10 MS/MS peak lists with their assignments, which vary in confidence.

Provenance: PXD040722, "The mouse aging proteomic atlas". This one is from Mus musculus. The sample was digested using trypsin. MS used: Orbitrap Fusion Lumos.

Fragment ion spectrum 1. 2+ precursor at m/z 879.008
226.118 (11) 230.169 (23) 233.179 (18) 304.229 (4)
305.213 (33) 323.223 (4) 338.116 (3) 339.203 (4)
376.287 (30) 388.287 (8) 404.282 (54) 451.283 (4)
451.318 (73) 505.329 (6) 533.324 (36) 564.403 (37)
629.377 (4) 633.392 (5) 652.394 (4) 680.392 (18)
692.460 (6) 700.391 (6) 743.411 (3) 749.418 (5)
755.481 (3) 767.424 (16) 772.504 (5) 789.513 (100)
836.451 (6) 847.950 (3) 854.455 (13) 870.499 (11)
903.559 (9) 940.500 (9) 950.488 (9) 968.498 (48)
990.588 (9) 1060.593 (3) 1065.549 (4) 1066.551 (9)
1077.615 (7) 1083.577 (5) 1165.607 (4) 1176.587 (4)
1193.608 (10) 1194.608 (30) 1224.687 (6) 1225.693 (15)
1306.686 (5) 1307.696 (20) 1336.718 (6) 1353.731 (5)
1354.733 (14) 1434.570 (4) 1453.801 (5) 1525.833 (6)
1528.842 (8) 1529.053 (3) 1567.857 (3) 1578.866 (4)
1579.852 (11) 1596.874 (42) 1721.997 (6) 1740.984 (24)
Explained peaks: 451.318 = y1 | 564.403 = y2 | 692.460 = y3 | 789.513 = y4 | 903.559 = y5 | 990.588 = y6 | 1077.615 = y7 | 1224.687 = y8 | 1353.731 = y9 | 404.282 = b1 | 533.324 = b2 | 680.392 = b3 | 767.424 = b4 | 854.455 = b5 | 968.498 = b6 | 1065.549 = b7 | 1193.608 = b8 | 1306.686 = b9 | 1060.593 = y7-17 | 749.418 = b4-18 | 836.451 = b5-18 | 950.488 = b6-18 | 1176.587 = b8-17 | 376.287 = a1 | 505.329 = a2 | 652.394 = a3 | 940.500 = a6 | 1165.607 = a8 | 870.499 = parent-17^2 | 226.118 = int PQ | 339.203 = int PQL | 305.213 = whole tag
Proposed peptide: [TMTpro]-VEFSSNPQLK[TMTpro]
Probability correct: 99%
Could also be: none close

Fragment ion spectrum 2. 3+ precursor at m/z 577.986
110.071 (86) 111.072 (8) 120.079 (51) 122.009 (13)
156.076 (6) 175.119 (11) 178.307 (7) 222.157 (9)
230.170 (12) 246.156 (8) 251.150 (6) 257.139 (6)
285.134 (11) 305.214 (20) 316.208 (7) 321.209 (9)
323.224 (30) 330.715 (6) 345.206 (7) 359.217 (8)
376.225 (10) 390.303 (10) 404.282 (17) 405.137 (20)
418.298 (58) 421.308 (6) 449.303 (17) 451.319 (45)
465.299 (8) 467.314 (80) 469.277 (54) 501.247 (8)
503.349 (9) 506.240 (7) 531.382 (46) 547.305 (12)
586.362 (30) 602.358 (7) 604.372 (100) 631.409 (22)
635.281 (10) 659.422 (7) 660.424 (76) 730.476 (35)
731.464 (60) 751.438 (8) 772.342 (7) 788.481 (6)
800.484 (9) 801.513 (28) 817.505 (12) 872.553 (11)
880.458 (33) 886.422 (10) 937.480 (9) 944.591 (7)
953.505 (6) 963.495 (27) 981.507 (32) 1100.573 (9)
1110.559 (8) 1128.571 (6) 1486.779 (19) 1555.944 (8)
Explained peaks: 451.319 = y1 | 604.372 = y2 | 751.438 = y3 | 376.225 = y3^2 | 501.247 = y5^2 | 418.298 = b1 | 531.382 = b2 | 660.424 = b3 | 731.464 = b4 | 880.458 = b5 | 981.507 = b6 | 1128.571 = b7 | 586.362 = y2-18 | 963.495 = b6-18 | 1110.559 = b7-18 | 390.303 = a1 | 953.505 = a6 | 1100.573 = a7 | 110.071 = H immonium | 120.079 = F immonium | 305.214 = whole tag
Proposed peptide: [+304.2071]-LLEAC[+45.9877]TFH[+15.9949]K[+304.2071]
Probability correct: 40%
Could also be: none close

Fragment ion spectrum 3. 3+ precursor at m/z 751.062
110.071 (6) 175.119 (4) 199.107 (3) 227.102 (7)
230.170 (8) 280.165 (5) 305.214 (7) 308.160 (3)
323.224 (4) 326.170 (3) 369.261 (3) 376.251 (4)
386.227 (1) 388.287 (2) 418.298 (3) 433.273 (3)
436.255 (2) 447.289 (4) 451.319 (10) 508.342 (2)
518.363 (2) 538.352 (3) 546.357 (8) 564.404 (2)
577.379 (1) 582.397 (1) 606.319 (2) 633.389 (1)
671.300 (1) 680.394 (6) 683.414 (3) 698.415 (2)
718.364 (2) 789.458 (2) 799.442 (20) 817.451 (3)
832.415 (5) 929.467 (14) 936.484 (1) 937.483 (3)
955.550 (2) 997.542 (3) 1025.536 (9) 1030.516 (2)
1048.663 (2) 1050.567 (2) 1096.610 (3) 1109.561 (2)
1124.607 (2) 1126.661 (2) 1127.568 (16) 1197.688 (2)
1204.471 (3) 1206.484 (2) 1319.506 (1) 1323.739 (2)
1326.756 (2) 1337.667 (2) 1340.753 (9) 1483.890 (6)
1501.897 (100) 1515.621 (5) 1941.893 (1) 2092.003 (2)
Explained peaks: 175.119 = y1 | 606.319 = y6 | 832.415 = y8 | 929.467 = y9 | 1030.516 = y10 | 1127.568 = y11 | 1337.667 = y13 | 418.298 = b1 | 680.394 = b3 | 817.451 = b4 | 1025.536 = b6 | 1124.607 = b7 | 1109.561 = y11-18 | 799.442 = b4-18 | 789.458 = a4 | 997.542 = a6 | 1096.610 = a7 | 308.160 = int PE[Dehydrated]V | 110.071 = H immonium | 305.214 = whole tag
Proposed peptide: [TMTpro]-LFDHPE[Dehydrated]VPTPPESASVSR
Probability correct: 85%
Could also be: none close

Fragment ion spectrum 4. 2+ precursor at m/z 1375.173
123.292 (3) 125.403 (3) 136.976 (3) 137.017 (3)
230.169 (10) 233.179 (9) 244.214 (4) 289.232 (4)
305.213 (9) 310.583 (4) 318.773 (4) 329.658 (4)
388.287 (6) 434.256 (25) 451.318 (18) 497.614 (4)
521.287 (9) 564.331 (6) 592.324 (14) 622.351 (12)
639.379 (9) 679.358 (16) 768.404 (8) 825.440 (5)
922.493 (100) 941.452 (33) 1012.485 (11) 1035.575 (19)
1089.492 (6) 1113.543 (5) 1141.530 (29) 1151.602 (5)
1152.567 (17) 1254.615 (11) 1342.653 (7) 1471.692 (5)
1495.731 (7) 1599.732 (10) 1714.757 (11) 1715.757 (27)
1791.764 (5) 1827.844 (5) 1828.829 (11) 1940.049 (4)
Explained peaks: 451.318 = y1 | 434.256 = b1 | 521.287 = b2 | 592.324 = b3 | 679.358 = b4 | 941.452 = b6 | 1012.485 = b7 | 1141.530 = b8 | 1254.615 = b9 | 1599.732 = b12 | 1714.757 = b13 | 1827.844 = b14 | 564.331 = a3 | 1113.543 = a8 | 305.213 = whole tag | 1715.757 = b13 13C
Proposed peptide: [TMTpro]-ESASFDAEISEEDIPGEWK[TMTpro] at M+2
Probability correct: 90%
Could also be: none close

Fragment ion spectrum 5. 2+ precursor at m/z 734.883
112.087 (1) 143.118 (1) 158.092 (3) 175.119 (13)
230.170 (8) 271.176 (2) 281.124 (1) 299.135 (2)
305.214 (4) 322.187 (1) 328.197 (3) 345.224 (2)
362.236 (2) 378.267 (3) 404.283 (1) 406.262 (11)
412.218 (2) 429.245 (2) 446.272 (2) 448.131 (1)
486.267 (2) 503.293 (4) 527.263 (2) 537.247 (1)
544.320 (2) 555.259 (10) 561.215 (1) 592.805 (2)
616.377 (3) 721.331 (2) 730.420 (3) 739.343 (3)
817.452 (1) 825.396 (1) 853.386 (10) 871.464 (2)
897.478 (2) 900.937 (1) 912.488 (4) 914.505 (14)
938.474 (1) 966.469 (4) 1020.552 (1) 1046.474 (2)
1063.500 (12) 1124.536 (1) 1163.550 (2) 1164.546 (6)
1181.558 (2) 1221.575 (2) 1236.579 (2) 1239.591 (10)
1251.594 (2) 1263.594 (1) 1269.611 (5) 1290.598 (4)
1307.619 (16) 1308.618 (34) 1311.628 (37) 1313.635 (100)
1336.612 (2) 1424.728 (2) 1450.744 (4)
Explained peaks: 175.119 = y1 | 345.224 = y3 | 446.272 = y4 | 503.293 = y5 | 616.377 = y6 | 730.420 = y7 | 817.452 = y8 | 914.505 = y9 | 1063.500 = y10 | 406.262 = b1 | 555.259 = b2 | 739.343 = b4 | 853.386 = b5 | 966.469 = b6 | 1124.536 = b8 | 1181.558 = b9 | 158.092 = y1-17 | 271.176 = y2-17 | 328.197 = y3-17 | 429.245 = y4-17 | 486.267 = y5-17 | 897.478 = y9-17 | 1046.474 = y10-17 | 537.247 = b2-18 | 721.331 = b4-18 | 1163.550 = b9-18 | 378.267 = a1 | 527.263 = a2 | 825.396 = a5 | 938.474 = a6 | 281.124 = int PSN-18 | 299.135 = int PSN | 412.218 = int PSNL | 448.131 = int C[+45.9877]PSN | 112.087 = R-17 immonium | 305.214 = whole tag
Proposed peptide: [+304.2071]-TC[+45.9877]PSNLGTGLR
Probability correct: 90%
Could also be: none close

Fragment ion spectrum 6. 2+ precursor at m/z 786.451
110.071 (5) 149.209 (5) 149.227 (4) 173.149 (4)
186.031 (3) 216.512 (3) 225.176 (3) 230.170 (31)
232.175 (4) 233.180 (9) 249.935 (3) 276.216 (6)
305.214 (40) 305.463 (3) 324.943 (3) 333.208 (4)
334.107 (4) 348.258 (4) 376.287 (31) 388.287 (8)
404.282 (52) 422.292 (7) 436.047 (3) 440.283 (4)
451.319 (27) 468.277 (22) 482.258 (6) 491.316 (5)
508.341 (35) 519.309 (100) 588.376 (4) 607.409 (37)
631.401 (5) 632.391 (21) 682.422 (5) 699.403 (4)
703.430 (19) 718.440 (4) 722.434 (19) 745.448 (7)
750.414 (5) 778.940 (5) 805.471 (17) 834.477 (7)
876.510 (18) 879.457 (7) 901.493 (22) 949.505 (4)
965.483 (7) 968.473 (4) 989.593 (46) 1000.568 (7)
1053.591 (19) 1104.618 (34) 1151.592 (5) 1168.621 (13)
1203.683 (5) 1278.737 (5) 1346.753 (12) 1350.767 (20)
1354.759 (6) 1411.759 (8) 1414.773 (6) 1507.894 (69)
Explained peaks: 451.319 = y1 | 508.341 = y2 | 607.409 = y3 | 722.434 = y4 | 1053.591 = y7 | 1168.621 = y8 | 404.282 = b1 | 519.309 = b2 | 632.391 = b3 | 703.430 = b4 | 965.483 = b6 | 805.471 = y5-64 | 876.510 = y6-64 | 989.593 = y7-64 | 1104.618 = y8-64 | 1151.592 = y8-17 | 901.493 = b6-64 | 1000.568 = b7-64 | 376.287 = a1 | 491.316 = a2 | 334.107 = int AM[Oxidation]D | 305.214 = whole tag
Proposed peptide: [TMTpro]-VN[Deamidated]LAM[Oxidation]DVGK[TMTpro]
Probability correct: 99%
Could also be: none close

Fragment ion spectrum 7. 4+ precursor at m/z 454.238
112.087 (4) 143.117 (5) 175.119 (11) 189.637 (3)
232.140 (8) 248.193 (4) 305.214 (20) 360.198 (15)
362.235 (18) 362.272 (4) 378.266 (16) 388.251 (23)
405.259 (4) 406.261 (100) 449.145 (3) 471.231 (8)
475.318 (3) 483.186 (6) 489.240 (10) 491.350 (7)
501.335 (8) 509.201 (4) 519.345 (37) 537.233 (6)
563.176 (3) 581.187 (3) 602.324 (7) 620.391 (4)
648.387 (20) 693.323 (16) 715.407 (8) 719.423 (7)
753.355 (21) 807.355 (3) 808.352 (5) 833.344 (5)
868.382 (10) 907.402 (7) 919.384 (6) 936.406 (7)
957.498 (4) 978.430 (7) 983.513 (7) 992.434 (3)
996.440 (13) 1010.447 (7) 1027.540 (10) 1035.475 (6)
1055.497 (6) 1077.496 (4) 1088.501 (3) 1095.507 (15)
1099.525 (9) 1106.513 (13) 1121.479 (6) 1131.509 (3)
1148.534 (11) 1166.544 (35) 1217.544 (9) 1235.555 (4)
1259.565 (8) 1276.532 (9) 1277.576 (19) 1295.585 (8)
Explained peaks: 175.119 = y1 | 232.140 = y2 | 360.198 = y3 | 489.240 = y4 | 602.324 = y5 | 715.407 = y6 | 868.382 = y7 | 996.440 = y8 | 1095.507 = y9 | 1166.544 = y10 | 1295.585 = y11 | 406.261 = b1 | 519.345 = b2 | 648.387 = b3 | 719.423 = b4 | 1099.525 = b7 | 471.231 = y4-18 | 978.430 = y8-18 | 1077.496 = y9-18 | 1148.534 = y10-18 | 1277.576 = y11-18 | 501.335 = b2-18 | 378.266 = a1 | 491.350 = a2 | 620.391 = a3 | 112.087 = R-17 immonium | 305.214 = whole tag
Proposed peptide: [TMTpro]-TLEAVQDLLEQGR plus a calcium ion in place of two protons (+37.947 Da), site not determined
Probability correct: 90%
Could also be: none close

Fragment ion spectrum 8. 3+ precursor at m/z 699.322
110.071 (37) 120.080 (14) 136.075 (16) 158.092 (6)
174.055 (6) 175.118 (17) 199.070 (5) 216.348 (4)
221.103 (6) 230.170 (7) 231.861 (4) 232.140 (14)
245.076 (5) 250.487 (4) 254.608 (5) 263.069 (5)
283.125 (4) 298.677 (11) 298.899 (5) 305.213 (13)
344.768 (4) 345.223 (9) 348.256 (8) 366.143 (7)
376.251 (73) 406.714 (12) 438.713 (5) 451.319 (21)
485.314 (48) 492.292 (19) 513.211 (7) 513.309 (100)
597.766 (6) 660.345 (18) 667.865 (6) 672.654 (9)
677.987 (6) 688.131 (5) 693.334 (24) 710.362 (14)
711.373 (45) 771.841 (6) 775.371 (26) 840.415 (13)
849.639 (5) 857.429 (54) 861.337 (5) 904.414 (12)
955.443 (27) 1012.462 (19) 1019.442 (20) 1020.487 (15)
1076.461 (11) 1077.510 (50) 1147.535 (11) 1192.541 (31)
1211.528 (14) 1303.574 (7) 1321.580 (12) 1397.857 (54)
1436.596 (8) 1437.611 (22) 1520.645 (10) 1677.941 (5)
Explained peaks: 175.118 = y1 | 232.140 = y2 | 345.223 = y3 | 492.292 = y4 | 710.362 = y5 | 857.429 = y6 | 1020.487 = y7 | 1077.510 = y8 | 1192.541 = y9 | 1321.580 = y10 | 1436.596 = y11 | 376.251 = b1 | 513.309 = b2 | 660.345 = b3 | 775.371 = b4 | 904.414 = b5 | 1019.442 = b6 | 1076.461 = b7 | 158.092 = y1-17 | 693.334 = y5-17 | 1303.574 = y10-18 | 711.373 = b4-64 | 840.415 = b5-64 | 955.443 = b6-64 | 1012.462 = b7-64 | 348.256 = a1 | 485.314 = a2 | 677.987 = parent-64^3 | 245.076 = int DE | 263.069 = int M[Oxidation]D | 366.143 = int FW[Dioxidation] | 513.211 = int FW[Dioxidation]F | 110.071 = H immonium | 120.080 = F immonium | 136.075 = Y immonium | 305.213 = whole tag
Proposed peptide: [TMTpro]-AHM[Oxidation]DEDGYFW[Dioxidation]FLGR
Probability correct: 90%
Could also be: none close

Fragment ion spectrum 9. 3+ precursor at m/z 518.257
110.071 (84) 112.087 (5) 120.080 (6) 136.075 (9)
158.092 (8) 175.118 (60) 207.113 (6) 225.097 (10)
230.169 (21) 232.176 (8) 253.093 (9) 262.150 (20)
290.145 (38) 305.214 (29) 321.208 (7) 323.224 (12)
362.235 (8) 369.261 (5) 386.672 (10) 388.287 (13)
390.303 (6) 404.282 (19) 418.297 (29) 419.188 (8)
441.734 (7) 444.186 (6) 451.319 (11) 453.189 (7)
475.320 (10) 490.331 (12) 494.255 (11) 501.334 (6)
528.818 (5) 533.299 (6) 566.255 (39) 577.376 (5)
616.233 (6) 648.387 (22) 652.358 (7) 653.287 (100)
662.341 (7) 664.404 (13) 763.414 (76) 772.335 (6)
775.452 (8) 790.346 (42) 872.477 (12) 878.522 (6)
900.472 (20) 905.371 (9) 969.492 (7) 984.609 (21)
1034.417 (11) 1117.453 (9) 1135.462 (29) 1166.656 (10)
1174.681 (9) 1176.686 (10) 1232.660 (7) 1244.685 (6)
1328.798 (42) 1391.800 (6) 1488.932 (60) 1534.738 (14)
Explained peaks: 175.118 = y1 | 290.145 = y2 | 419.188 = y3 | 566.255 = y4 | 653.287 = y5 | 790.346 = y6 | 905.371 = y7 | 453.189 = y7^2 | 1034.417 = y8 | 1135.462 = y9 | 418.297 = b1 | 648.387 = b3 | 763.414 = b4 | 900.472 = b5 | 494.255 = b6^2 | 158.092 = y1-17 | 772.335 = y6-18 | 386.672 = y6-18^2 | 444.186 = y7-18^2 | 1117.453 = y9-18 | 501.334 = b2-18 | 441.734 = b5-18^2 | 969.492 = b6-18 | 390.303 = a1 | 872.477 = a5 | 225.097 = int HS | 253.093 = int DH | 110.071 = H immonium | 112.087 = R-17 immonium | 120.080 = F immonium | 305.214 = whole tag
Proposed peptide: [TMTpro]-LTEDHSFEDR
Probability correct: 99%
Could also be: none close

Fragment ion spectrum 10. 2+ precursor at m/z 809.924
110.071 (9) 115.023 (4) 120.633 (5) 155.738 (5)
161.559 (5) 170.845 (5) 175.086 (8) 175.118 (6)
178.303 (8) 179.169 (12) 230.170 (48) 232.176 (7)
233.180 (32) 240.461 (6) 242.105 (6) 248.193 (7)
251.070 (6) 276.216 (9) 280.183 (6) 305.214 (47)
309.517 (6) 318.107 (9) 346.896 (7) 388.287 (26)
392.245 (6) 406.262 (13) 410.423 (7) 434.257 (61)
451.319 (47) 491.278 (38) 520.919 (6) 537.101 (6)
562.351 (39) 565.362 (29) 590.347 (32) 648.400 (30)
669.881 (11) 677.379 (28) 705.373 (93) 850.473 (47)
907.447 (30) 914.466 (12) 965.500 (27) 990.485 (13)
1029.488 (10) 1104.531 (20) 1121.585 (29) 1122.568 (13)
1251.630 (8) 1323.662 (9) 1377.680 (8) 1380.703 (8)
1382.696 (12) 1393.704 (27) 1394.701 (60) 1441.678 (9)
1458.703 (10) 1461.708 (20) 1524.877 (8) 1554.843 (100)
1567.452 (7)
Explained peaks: 451.319 = y1 | 565.362 = y2 | 914.466 = y4 | 434.257 = b1 | 491.278 = b2 | 590.347 = b3 | 705.373 = b4 | 907.447 = b5 | 648.400 = y3-64 | 850.473 = y4-64 | 965.500 = y5-64 | 1121.585 = y7-64 | 990.485 = b6-64 | 1104.531 = b7-64 | 406.262 = a1 | 562.351 = a3 | 677.379 = a4 | 305.214 = whole tag
Proposed peptide: [TMTpro]-EGVDW[Oxidation]M[Oxidation]NK[TMTpro]
Probability correct: 90%
Could also be: none close